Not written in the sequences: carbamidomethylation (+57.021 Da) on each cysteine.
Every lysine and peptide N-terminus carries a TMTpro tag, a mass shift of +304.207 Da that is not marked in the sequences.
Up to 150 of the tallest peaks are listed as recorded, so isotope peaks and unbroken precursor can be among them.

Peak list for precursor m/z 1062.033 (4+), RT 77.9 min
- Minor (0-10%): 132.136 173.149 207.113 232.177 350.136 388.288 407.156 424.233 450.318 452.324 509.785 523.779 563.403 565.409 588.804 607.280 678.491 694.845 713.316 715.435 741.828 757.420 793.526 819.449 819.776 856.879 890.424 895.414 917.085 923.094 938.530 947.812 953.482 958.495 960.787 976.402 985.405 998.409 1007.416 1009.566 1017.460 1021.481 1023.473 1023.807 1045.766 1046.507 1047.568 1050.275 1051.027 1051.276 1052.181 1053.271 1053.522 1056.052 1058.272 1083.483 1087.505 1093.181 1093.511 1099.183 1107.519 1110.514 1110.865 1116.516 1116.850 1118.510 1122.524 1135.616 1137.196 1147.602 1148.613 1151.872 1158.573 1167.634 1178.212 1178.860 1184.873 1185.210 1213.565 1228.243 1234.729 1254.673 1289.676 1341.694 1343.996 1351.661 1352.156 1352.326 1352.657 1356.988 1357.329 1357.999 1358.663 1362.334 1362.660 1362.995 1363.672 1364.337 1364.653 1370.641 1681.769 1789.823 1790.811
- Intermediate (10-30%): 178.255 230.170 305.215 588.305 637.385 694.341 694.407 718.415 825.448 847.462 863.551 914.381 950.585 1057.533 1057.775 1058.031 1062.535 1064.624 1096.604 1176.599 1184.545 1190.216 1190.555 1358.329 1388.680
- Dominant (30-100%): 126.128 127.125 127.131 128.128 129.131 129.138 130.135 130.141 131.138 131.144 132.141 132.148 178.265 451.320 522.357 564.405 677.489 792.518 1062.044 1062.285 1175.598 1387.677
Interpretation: no peptide assigned
Neutral mass: 4244.103 Da

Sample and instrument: Source organism: Mus musculus. Experimental condition: material: heart. Digestion: trypsin. MS instrument: Orbitrap Fusion Lumos | fragmentation: HCD.